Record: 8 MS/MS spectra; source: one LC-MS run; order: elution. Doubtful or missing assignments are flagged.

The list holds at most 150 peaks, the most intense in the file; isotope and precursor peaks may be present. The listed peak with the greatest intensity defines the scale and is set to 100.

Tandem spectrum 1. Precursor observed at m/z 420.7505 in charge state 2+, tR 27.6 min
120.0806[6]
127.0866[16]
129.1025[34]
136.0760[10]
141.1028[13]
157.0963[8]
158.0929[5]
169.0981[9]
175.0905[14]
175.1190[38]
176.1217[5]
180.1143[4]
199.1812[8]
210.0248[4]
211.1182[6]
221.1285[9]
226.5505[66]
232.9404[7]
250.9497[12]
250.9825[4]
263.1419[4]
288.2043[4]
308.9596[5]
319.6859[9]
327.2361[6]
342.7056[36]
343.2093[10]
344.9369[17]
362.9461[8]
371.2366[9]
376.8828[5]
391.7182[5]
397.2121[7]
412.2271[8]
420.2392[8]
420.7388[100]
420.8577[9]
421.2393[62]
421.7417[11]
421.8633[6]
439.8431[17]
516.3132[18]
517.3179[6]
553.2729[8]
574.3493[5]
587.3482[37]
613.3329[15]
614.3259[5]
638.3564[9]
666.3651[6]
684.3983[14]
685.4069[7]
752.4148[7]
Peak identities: 129.1025 = a2, 157.0963 = b2, 158.0929 = y1-NH3, 175.1190 = y1, 176.1217 = y1 isotope, 288.2043 = y2, 342.7056 = y6^2, 343.2093 = y6^2 isotope, 516.3132 = y4, 517.3179 = y4 isotope, 587.3482 = y5, 684.3983 = y6, 685.4069 = y6 isotope
Putative peptide: GVPAEVIR
Conf.: 85%
Alternative assignments: nothing close

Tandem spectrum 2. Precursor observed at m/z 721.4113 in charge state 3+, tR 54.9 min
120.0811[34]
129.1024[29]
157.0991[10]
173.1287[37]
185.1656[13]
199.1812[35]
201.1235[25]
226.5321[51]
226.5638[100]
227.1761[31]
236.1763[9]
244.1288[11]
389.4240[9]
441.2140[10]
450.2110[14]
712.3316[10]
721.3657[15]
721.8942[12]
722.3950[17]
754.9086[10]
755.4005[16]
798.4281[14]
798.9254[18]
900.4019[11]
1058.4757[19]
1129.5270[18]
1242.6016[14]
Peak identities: 129.1024 = y1-H2O, 199.1812 = a2, 227.1761 = b2, 754.9086 = y13^2, 798.4281 = y14^2, 798.9254 = y14^2 isotope
Putative peptide: IIVIQSPQQEAQKLNPEVK
Conf.: 60%
Alternative assignments: nothing close

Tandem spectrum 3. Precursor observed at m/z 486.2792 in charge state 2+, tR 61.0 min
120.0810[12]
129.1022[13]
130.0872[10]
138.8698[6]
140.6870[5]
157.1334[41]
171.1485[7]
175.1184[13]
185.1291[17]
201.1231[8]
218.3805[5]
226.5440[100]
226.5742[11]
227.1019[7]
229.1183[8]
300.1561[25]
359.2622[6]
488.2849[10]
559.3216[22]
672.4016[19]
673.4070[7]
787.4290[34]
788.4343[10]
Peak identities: 157.1334 = a2, 175.1184 = y1, 185.1291 = b2, 201.1231 = int(LD-CO), 229.1183 = int(LD), 300.1561 = b3, 488.2849 = y4, 559.3216 = y5, 672.4016 = y6, 673.4070 = y6 isotope, 787.4290 = y7, 788.4343 = y7 isotope
Putative peptide: ALDLAALER
Conf.: 95%
Alternative assignments: nothing close

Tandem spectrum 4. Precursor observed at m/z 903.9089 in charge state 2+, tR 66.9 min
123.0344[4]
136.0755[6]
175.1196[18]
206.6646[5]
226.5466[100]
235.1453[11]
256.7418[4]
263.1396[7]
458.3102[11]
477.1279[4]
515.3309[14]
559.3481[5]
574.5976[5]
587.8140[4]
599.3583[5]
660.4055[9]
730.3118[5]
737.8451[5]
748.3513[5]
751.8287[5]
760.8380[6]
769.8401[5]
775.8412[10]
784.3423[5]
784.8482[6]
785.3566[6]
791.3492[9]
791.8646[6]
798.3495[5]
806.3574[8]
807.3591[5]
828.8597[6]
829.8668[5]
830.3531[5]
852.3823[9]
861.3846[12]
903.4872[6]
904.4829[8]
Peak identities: nothing assigned
Putative peptide: not identified

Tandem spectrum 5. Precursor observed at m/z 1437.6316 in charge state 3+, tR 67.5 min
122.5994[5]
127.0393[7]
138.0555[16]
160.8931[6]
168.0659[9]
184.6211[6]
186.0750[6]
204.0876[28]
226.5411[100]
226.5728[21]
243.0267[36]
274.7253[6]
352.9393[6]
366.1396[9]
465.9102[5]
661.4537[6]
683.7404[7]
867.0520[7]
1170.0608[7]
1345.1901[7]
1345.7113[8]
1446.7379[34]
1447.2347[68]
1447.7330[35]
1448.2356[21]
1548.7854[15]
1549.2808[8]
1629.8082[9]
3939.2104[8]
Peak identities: nothing assigned
Putative peptide: unidentified

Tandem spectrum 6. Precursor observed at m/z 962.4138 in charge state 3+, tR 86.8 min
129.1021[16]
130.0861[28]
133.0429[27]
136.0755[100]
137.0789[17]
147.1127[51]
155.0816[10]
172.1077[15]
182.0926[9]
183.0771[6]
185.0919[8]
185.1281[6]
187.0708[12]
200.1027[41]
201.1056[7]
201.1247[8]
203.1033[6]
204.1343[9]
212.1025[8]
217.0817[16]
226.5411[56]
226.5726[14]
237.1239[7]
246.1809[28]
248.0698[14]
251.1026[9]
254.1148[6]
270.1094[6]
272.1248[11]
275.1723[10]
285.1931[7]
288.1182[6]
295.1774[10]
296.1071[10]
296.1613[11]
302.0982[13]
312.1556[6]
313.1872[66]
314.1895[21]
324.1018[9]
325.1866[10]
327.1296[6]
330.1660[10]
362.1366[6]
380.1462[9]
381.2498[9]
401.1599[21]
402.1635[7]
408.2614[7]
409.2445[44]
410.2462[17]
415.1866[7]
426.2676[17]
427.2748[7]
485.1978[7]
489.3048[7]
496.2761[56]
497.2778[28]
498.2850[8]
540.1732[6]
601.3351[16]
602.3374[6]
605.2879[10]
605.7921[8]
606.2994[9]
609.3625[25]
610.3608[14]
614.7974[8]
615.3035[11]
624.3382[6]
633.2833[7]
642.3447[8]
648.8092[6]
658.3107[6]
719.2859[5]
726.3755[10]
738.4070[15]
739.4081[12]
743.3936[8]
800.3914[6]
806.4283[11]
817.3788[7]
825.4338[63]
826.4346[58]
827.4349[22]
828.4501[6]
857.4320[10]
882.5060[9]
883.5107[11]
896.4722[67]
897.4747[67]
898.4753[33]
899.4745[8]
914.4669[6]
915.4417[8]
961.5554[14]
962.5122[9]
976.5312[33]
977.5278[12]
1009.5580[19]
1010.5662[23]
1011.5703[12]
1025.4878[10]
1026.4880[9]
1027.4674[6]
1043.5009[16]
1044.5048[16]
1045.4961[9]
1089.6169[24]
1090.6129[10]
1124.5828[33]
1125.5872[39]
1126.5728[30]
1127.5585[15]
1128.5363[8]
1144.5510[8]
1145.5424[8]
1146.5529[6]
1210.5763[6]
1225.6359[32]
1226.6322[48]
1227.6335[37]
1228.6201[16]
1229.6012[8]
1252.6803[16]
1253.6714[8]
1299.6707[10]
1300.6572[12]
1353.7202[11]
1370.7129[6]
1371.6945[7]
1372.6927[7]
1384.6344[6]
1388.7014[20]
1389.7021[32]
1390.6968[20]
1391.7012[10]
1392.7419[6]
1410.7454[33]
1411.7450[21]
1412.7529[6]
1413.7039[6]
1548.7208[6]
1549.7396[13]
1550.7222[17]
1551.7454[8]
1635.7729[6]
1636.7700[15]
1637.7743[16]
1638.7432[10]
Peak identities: nothing assigned
Putative peptide: unassigned
Some peaks fit a peptide that may have been co-isolated: VDGEIGTYLGLTSETLAGK [z=2] - 147.1127 = y1, 204.1343 = y2, 272.1248 = b3, 275.1723 = y3, 489.3048 = y5, 806.4283 = y8, 976.5312 = y10, 1089.6169 = y11, 1252.6803 = y12, 1353.7202 = y13, 1410.7454 = y14

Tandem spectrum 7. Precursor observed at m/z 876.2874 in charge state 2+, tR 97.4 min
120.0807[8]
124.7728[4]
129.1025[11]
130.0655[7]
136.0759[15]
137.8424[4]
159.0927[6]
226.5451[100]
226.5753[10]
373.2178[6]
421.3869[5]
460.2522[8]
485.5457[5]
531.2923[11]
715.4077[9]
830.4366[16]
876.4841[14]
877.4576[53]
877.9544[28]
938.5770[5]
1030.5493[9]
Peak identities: nothing assigned
Putative peptide: not identified

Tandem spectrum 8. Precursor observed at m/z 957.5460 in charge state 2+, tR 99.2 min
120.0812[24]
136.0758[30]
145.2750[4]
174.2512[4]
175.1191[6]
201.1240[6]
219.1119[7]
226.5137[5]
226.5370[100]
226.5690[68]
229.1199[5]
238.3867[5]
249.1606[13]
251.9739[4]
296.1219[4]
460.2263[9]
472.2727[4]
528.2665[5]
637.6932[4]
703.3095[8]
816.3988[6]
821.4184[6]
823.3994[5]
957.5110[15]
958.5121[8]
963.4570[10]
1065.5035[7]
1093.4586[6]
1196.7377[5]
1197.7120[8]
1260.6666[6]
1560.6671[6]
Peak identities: nothing assigned
Putative peptide: no peptide assigned

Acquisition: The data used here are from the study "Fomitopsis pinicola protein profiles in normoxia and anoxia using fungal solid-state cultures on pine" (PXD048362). The sample comes from Fomitopsis pinicola. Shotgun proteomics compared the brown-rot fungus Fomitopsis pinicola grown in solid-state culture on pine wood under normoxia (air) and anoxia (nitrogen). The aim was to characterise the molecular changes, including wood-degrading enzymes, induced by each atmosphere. Proteins were subjected to digestion with trypsin. Data were collected on Orbitrap Exploris 480.